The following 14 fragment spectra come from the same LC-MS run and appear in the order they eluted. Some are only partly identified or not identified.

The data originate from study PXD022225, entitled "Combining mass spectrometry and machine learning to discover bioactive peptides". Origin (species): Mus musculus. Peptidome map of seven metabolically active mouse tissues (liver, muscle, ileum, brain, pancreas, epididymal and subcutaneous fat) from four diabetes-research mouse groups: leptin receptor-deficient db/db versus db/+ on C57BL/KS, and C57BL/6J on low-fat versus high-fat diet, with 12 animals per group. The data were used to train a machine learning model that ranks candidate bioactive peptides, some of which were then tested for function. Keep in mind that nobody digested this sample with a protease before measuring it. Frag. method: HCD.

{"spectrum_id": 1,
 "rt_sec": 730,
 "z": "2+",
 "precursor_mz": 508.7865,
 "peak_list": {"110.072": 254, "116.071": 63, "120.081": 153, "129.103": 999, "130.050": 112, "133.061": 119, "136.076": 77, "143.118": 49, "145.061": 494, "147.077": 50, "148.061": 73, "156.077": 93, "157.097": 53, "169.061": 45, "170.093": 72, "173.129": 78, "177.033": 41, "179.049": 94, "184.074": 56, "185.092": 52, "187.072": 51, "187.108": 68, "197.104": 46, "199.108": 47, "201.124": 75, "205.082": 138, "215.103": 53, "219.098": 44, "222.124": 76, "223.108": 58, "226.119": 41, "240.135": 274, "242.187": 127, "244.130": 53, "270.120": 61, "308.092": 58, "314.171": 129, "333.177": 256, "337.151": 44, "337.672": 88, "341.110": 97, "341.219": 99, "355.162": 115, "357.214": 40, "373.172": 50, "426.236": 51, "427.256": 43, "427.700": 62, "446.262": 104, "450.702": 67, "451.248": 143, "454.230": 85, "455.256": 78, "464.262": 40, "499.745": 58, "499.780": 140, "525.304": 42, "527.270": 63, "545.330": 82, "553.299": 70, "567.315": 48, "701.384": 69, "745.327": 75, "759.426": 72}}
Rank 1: EKDVVIKDA
Estimated probability: 99%
Competing matches: none close
PTMs: none; Intensity explained: 27%; Backbone bonds with an ion: 7 of 8; Organism: Mus musculus; Precursor neutral mass: 1015.558 Da
Fragment matches: 240.14 -> b2-H2O+; 333.18 -> y3+; 499.78 -> precursor-H2O++; 205.08 -> y2+; 314.17 -> int. DVV; 355.16 -> b3-H2O+; 446.26 -> y4+; 454.23 -> b4-H2O+; 545.33 -> y5+; 455.26 -> b8-H2O++; 759.43 -> y7+; 553.30 -> b5-H2O+; 187.07 -> y2-H2O+; 373.17 -> b3+; 427.26 -> int. DVVI; 357.21 -> int. IKD; 464.26 -> b8++

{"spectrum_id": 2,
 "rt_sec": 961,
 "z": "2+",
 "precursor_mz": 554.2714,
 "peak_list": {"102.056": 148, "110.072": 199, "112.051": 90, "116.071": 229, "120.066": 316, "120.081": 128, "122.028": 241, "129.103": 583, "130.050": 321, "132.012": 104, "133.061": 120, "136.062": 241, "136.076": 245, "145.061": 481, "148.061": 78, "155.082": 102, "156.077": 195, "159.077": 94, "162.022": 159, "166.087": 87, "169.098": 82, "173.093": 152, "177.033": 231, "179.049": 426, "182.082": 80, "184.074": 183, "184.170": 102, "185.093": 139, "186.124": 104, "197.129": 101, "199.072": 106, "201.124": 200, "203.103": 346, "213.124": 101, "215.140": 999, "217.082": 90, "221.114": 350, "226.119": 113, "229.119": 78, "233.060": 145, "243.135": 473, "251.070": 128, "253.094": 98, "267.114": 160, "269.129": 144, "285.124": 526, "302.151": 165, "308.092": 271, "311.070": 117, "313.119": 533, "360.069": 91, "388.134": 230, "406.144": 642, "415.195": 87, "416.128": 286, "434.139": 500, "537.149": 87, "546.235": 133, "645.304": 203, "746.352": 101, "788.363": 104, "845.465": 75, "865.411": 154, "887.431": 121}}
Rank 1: LEGDNKMVTT
Estimated probability: 90%
Competing matches: none close
PTMs: none; Intensity explained: 23%; Backbone bonds with an ion: 4 of 9; Organism: Mus musculus; Precursor neutral mass: 1106.528 Da
Fragment matches: 215.14 -> a2+; 243.14 -> b2+; 221.11 -> y2+; 203.10 -> y2-H2O+; 120.07 -> y1+; 865.41 -> y8+; 102.06 -> y1-H2O+; 887.43 -> b8+; 788.36 -> b7+; 415.20 -> int. GDNK

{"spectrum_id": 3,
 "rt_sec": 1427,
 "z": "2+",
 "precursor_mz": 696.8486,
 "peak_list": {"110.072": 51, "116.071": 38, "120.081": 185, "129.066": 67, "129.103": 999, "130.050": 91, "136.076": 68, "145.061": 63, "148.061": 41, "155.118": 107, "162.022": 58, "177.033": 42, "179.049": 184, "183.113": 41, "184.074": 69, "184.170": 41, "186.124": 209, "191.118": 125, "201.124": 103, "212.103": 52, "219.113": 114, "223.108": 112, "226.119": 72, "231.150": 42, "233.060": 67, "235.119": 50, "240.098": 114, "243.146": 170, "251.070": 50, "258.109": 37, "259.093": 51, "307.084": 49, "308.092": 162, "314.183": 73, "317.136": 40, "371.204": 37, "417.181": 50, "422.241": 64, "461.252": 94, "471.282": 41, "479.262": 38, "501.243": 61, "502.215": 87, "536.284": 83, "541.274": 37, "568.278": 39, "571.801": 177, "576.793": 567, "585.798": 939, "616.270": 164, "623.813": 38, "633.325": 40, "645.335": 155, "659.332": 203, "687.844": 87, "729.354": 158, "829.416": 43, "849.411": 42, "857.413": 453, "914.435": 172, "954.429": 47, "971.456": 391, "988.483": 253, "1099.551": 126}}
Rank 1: [Acetyl]-SQSRDLQGGKAFG
Estimated probability: 99%
Competing matches: none close
PTMs: acetylation on the N-terminus; Intensity explained: 58%; Backbone bonds with an ion: 11 of 12; Organism: Mus musculus; Precursor neutral mass: 1391.683 Da
Fragment matches: 585.80 -> b11++; 576.79 -> b11-H2O++; 857.41 -> b7+; 971.46 -> b9+; 186.12 -> int. GK; 659.33 -> b12++; 120.08 -> imm(F); 914.44 -> b8+; 243.15 -> int. GGK; 616.27 -> b5+; 729.35 -> b6+; 1099.55 -> b10+; 191.12 -> int. AF-CO; 219.11 -> int. AF; 240.10 -> b2-H2O+; 223.11 -> y2+; 130.05 -> b1+; 687.84 -> precursor-H2O++; 536.28 -> y6+; 314.18 -> int. GGKA; 422.24 -> y4+; 501.24 -> b4+; 954.43 -> b9-NH3+; 829.42 -> a7+; 623.81 -> y12-NH3++; 479.26 -> y5+; 258.11 -> b2+; 371.20 -> int. QGGK; 541.27 -> b10-H2O++

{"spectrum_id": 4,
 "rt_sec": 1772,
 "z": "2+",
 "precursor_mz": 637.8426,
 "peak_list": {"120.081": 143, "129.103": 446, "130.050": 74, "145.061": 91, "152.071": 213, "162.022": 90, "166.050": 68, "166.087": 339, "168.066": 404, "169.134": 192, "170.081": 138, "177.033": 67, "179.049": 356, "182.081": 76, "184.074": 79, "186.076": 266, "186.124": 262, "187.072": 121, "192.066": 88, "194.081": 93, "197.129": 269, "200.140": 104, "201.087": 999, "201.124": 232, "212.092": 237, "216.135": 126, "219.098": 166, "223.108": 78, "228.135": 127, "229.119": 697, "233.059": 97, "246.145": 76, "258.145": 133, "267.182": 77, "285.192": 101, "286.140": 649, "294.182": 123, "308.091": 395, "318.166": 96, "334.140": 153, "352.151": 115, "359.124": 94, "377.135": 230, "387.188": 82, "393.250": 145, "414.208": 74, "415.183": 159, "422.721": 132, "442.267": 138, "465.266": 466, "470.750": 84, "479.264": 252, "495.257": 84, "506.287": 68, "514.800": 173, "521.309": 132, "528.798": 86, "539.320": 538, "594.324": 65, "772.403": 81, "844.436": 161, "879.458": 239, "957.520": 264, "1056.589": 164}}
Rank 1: GKVKEGMNIVEA
Estimated probability: 90%
Competing matches: none close
PTMs: none; Intensity explained: 23%; Backbone bonds with an ion: 5 of 11; Organism: Mus musculus; Precursor neutral mass: 1273.671 Da
Fragment matches: 201.09 -> y2-H2O+; 957.52 -> b9+; 186.12 -> b2+; 479.26 -> b9++; 219.10 -> y2+; 1056.59 -> b10+; 844.44 -> b8+; 422.72 -> b8++; 285.19 -> b3+; 318.17 -> y3+; 528.80 -> b10++; 470.75 -> b9-NH3++; 267.18 -> b3-H2O+; 414.21 -> b8-NH3++

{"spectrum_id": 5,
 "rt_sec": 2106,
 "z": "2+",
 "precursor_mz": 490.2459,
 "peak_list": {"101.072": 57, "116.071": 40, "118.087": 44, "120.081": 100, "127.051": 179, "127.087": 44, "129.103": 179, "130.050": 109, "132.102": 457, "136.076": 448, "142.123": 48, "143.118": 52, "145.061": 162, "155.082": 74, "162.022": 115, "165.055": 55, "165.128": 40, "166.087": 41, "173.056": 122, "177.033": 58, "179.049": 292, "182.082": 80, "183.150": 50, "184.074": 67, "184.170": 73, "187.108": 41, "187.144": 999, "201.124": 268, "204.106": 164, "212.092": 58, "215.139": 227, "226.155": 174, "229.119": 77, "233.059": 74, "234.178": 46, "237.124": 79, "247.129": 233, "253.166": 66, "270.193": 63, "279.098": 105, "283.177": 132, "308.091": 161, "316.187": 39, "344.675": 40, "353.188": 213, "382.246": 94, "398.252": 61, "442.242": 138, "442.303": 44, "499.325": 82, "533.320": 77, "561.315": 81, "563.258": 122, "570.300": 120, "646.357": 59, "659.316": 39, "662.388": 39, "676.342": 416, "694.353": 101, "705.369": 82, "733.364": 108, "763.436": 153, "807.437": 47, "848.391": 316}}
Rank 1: GDIRQYDI
Estimated probability: 99%
Competing matches: none close
PTMs: none; Intensity explained: 37%; Backbone bonds with an ion: 6 of 7; Precursor neutral mass: 978.477 Da
Fragment matches: 132.10 -> y1+; 136.08 -> imm(Y); 676.34 -> y5-H2O+; 848.39 -> b7+; 247.13 -> y2+; 145.06 -> a2+; 442.24 -> b4+; 563.26 -> int. RQYD; 173.06 -> b2+; 570.30 -> b5+; 733.36 -> b6+; 694.35 -> y5+; 705.37 -> a6+; 561.32 -> int. IRQY; 229.12 -> y2-H2O+; 398.25 -> int. IRQ; 101.07 -> imm(Q); 807.44 -> y6+

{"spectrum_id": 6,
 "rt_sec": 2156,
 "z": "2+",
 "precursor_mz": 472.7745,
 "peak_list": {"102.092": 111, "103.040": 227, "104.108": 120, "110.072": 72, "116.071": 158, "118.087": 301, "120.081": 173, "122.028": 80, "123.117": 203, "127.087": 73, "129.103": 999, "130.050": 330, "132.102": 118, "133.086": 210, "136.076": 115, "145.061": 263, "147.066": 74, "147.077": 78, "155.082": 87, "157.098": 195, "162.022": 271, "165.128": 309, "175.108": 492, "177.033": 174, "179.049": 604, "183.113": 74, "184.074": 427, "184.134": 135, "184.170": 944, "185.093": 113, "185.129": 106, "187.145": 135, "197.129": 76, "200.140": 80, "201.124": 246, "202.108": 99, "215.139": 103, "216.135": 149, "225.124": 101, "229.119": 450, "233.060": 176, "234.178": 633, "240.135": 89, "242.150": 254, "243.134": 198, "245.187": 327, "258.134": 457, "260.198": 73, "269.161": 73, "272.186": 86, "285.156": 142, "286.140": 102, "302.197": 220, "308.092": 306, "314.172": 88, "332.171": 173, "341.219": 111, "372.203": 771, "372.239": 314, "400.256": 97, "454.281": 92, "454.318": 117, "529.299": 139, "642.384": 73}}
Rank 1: SKALELQGV
Estimated probability: 90%
Competing matches: none close
PTMs: none; Intensity explained: 12%; Backbone bonds with an ion: 6 of 8; Organism: Mus musculus; Precursor neutral mass: 943.534 Da
Fragment matches: 175.11 -> y2+; 118.09 -> y1+; 157.10 -> y2-H2O+; 216.14 -> b2+; 285.16 -> y3-H2O+; 529.30 -> b5+; 286.14 -> y3-NH3+; 400.26 -> b4+; 642.38 -> b6+; 269.16 -> b3-H2O+

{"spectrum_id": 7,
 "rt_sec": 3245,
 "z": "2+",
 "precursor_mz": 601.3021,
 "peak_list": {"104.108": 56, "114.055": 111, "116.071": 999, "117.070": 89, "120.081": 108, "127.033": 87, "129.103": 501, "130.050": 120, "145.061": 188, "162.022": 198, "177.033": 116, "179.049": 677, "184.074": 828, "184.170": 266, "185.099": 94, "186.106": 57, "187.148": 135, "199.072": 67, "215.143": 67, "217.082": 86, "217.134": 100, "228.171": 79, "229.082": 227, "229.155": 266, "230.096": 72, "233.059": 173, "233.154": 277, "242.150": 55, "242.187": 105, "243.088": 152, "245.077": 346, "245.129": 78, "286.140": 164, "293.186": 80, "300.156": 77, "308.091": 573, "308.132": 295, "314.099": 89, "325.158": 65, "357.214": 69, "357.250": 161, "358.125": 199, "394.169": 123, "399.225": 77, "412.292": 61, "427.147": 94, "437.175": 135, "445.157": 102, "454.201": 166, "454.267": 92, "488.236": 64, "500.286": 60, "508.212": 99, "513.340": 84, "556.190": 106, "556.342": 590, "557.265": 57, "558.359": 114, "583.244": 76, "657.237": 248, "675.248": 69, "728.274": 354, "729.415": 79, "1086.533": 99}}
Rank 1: [Acetyl]-ADESETAVKLP
Estimated probability: 99%
Competing matches: none close
PTMs: acetylation on the N-terminus; Intensity explained: 27%; Backbone bonds with an ion: 8 of 10; Organism: Mus musculus; Precursor neutral mass: 1200.590 Da
Fragment matches: 116.07 -> y1+; 728.27 -> b7-H2O+; 229.16 -> y2+; 657.24 -> b6-H2O+; 229.08 -> b2+; 358.13 -> b3+; 357.25 -> y3+; 114.06 -> b1+; 556.19 -> b5-H2O+; 445.16 -> b4+; 1086.53 -> b10+; 427.15 -> b4-H2O+; 675.25 -> b6+; 412.29 -> int. AVKL

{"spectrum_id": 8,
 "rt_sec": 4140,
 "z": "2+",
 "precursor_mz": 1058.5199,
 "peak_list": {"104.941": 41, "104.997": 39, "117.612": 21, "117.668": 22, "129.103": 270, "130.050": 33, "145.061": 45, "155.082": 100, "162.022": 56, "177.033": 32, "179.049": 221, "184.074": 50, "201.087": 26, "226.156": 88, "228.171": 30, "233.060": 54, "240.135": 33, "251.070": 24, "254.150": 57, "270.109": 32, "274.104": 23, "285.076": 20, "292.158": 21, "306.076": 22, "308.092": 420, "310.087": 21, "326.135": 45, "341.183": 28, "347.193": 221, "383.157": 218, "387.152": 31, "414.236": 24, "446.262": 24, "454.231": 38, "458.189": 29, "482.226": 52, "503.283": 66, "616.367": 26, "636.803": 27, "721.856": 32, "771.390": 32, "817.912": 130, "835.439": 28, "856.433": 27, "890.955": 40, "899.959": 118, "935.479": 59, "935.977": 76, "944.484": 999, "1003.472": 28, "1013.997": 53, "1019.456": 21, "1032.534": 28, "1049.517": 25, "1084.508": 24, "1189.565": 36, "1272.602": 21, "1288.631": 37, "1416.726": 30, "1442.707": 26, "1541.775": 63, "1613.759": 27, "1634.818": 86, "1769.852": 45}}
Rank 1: [Acetyl]-ADPGVPGRYESGTGNLGVKEA
Estimated probability: 99%
Competing matches: none close
PTMs: acetylation on the N-terminus; Intensity explained: 55%; Backbone bonds with an ion: 10 of 20; Organism: Mus musculus; Precursor neutral mass: 2115.025 Da
Fragment matches: 944.48 -> y19++; 347.19 -> y3+; 383.16 -> b4+; 817.91 -> y16++; 155.08 -> int. PG; 1634.82 -> y16+; 935.98 -> y19-NH3++; 503.28 -> y5+; 935.48 -> y19-H2O++; 254.15 -> int. PGV; 1014.00 -> b20++; 482.23 -> b5+; 145.06 -> int. SG; 326.14 -> b3+; 1769.85 -> b18+; 454.23 -> a5+; 270.11 -> int. DPG; 228.17 -> int. VK; 1032.53 -> y11+; 1613.76 -> b16+; 201.09 -> a2+; 616.37 -> y6+; 1049.52 -> precursor-H2O++; 446.26 -> y4+; 1084.51 -> b10+; 414.24 -> int. GVKE; 274.10 -> int. ESG

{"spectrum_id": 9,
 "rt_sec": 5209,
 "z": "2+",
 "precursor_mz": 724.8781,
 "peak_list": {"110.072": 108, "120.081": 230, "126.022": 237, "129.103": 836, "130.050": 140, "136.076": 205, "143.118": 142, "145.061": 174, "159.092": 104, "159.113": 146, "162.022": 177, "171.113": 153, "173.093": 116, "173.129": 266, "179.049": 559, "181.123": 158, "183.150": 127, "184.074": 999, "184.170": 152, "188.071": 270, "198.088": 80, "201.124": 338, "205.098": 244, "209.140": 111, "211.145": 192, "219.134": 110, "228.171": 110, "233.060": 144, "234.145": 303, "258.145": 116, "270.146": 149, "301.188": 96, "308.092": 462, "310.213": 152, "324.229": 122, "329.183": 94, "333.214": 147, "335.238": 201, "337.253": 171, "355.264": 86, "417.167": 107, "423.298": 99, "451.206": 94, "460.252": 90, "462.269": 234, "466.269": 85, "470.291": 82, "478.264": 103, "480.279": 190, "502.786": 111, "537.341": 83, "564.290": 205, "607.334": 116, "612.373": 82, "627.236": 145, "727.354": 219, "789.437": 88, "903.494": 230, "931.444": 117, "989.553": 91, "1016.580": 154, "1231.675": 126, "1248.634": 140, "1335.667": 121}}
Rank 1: ISDGSSLEDLVVKS
Estimated probability: 90%
Competing matches: none close
PTMs: none; Intensity explained: 13%; Backbone bonds with an ion: 6 of 13; Organism: Mus musculus; Precursor neutral mass: 1447.742 Da
Fragment matches: 201.12 -> b2+; 234.15 -> y2+; 173.13 -> a2+; 333.21 -> y3+; 1248.63 -> y12+; 1335.67 -> y13+; 989.55 -> y9+; 789.44 -> y7+

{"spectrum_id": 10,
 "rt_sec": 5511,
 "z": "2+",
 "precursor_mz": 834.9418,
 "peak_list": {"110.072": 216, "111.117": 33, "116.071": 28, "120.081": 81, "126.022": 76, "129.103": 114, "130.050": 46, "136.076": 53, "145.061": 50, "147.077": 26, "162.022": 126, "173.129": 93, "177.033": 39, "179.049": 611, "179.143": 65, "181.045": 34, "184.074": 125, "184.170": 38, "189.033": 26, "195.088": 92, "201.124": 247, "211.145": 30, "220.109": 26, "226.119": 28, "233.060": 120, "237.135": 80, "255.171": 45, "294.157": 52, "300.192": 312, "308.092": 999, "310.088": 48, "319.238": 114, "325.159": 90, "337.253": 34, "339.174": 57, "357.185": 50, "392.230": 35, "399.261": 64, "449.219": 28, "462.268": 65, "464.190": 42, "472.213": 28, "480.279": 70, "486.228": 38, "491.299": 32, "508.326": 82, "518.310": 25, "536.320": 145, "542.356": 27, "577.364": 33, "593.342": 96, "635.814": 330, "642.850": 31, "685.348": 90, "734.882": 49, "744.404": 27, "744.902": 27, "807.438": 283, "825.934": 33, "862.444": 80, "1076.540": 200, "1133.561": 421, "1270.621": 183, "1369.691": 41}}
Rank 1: SLVVHGPGDIRLENY
Estimated probability: 99%
Competing matches: none close
PTMs: none; Intensity explained: 48%; Backbone bonds with an ion: 7 of 14; Organism: Mus musculus; Precursor neutral mass: 1667.869 Da
Fragment matches: 1133.56 -> y10+; 635.81 -> y11++; 300.19 -> b3+; 807.44 -> y6+; 201.12 -> b2+; 110.07 -> imm(H); 1076.54 -> y9+; 1270.62 -> y11+; 536.32 -> b5+; 593.34 -> b6+; 173.13 -> a2+; 195.09 -> int. HG; 685.35 -> y12++; 508.33 -> a5+; 237.14 -> int. VH; 862.44 -> b9+; 399.26 -> b4+; 136.08 -> imm(Y); 294.16 -> int. VHG; 734.88 -> y13++; 1369.69 -> y12+; 825.93 -> precursor-H2O++; 744.90 -> b14++ M+1; 744.40 -> b14++; 518.31 -> b5-H2O+

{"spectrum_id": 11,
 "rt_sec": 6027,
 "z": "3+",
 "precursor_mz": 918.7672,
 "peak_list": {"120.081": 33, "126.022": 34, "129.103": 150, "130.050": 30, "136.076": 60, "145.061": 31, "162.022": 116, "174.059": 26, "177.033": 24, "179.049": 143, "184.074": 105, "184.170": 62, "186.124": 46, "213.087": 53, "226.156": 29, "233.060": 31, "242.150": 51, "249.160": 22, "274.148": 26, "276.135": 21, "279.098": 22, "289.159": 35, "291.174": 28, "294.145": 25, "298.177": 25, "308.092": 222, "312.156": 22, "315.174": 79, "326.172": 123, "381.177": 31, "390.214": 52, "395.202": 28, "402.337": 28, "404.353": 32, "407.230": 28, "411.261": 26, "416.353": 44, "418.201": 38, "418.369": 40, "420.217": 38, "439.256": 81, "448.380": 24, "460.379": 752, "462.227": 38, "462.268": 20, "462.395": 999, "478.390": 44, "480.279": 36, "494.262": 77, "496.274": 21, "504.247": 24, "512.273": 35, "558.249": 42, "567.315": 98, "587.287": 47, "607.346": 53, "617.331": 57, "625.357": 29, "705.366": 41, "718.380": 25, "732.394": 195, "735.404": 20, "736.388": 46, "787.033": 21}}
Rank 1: [Acetyl]-MEGKVYIGGEDYEKEFTPKDYLT
Estimated probability: 60%
Competing matches: none close
Precursor neutral mass: 2753.280 Da
Fragment matches: 136.08 -> imm(Y); 587.29 -> b5+; 736.39 -> y6+; 120.08 -> imm(F); 174.06 -> b1+; 718.38 -> y6-H2O+; 294.15 -> b5++

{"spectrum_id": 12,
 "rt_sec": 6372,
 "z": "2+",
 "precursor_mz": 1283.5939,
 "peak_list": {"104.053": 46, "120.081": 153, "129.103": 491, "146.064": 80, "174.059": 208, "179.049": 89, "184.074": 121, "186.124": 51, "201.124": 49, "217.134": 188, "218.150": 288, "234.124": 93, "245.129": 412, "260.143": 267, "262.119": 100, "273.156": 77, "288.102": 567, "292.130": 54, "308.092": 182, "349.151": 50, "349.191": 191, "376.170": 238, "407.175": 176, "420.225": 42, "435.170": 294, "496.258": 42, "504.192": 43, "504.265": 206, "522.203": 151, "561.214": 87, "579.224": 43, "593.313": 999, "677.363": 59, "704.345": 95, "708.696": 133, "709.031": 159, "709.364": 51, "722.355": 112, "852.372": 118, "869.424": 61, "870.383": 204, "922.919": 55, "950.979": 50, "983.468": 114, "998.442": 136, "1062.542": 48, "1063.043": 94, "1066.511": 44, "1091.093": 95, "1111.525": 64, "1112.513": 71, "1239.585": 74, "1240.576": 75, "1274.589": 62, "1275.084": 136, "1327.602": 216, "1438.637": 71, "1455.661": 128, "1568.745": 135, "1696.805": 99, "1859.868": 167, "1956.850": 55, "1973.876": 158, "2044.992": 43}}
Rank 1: [Acetyl]-MNFSGKYQLQSQENFEPFMKA
Estimated probability: 99%
Competing matches: none close
PTMs: acetylation on the N-terminus; Intensity explained: 83%; Backbone bonds with an ion: 19 of 20; Organism: Mus musculus; Precursor neutral mass: 2565.173 Da
Fragment matches: 593.31 -> y5+; 288.10 -> b2+; 245.13 -> int. PF; 435.17 -> b3+; 218.15 -> y2+; 260.14 -> int. MK; 376.17 -> int. PFM; 1327.60 -> y11+; 174.06 -> b1+; 504.27 -> int. PFMK; 870.38 -> b7+; 349.19 -> y3+; 217.13 -> int. PF-CO; 407.18 -> a3+; 1859.87 -> y15+; 1973.88 -> b16+; 120.08 -> imm(F); 522.20 -> b4+; 998.44 -> b8+; 1275.08 -> precursor-NH3++; 1568.75 -> y13+; 1455.66 -> y12+; 852.37 -> b7-H2O+; 983.47 -> y8+; 722.36 -> y6+; 262.12 -> int. NF; 1696.81 -> y14+; 704.35 -> y6-H2O+; 234.12 -> int. NF-CO; 561.21 -> b5-H2O+; 146.06 -> a1+; 273.16 -> int. SGK; 1240.58 -> y10+; 1239.59 -> b10+; 1112.51 -> y9+; 1438.64 -> y12-NH3+; 1111.53 -> b9+; 1274.59 -> precursor-H2O++; 869.42 -> y7+; 922.92 -> b15++; 1956.85 -> b16-NH3+; 292.13 -> int. YQ; 186.12 -> int. GK; 349.15 -> int. NFS; 201.12 -> y2-NH3+; 104.05 -> imm(M); 1066.51 -> y18++; 504.19 -> b4-H2O+; 579.22 -> b5+; 2044.99 -> y17+; 496.26 -> y4+; 420.23 -> int. KYQ

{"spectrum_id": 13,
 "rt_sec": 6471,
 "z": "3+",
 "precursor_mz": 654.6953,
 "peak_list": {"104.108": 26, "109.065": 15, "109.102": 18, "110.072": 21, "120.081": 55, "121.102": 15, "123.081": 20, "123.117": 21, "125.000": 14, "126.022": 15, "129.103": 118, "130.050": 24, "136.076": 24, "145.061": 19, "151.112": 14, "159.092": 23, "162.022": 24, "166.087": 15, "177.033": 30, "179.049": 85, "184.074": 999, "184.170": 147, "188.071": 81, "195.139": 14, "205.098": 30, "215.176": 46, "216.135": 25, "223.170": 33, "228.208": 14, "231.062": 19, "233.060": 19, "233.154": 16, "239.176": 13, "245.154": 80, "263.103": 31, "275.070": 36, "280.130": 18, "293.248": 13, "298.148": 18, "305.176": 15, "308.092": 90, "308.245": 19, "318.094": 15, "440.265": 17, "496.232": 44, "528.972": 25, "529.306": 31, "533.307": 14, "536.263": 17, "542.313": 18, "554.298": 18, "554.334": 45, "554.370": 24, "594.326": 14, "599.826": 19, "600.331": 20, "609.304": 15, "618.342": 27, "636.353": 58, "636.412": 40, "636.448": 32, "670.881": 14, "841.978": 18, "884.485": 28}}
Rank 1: DDSILRLAKADGIVSKNF
Estimated probability: 90%
Competing matches: none close
PTMs: none; Intensity explained: 10%; Backbone bonds with an ion: 8 of 17; Organism: Mus musculus; Precursor neutral mass: 1961.064 Da
Fragment matches: 120.08 -> imm(F); 263.10 -> y2-NH3+; 884.49 -> b8+; 600.33 -> b11++ M+1; 231.06 -> b2+; 599.83 -> b11++; 280.13 -> y2+; 542.31 -> b10++; 841.98 -> b16++; 318.09 -> b3+; 166.09 -> y1+; 533.31 -> b10-H2O++; 594.33 -> y5+

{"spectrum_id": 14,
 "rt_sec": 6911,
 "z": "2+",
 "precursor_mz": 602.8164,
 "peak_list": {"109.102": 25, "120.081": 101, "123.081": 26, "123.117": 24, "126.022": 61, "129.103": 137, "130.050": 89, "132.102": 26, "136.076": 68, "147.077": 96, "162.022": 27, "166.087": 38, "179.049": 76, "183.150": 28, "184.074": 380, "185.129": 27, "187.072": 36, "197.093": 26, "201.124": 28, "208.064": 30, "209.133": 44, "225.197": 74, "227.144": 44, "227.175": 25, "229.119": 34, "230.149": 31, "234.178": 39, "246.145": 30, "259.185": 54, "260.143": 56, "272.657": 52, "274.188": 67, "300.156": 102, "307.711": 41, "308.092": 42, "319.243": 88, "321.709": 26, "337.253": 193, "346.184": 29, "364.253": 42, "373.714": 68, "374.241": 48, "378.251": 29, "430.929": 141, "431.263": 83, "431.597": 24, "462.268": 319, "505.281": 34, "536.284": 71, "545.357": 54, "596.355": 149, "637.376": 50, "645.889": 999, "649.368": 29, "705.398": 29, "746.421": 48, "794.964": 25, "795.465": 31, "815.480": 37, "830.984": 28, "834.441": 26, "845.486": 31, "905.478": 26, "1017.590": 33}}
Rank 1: ADLAESIMKNL
Estimated probability: 90%
Competing matches: none close
PTMs: none; Intensity explained: 8%; Backbone bonds with an ion: 8 of 10; Organism: Mus musculus; Precursor neutral mass: 1203.618 Da
Fragment matches: 300.16 -> b3+; 374.24 -> y3+; 187.07 -> b2+; 229.12 -> y2-NH3+; 505.28 -> y4+; 246.15 -> y2+; 705.40 -> y6+; 834.44 -> y7+; 132.10 -> y1+; 905.48 -> y8+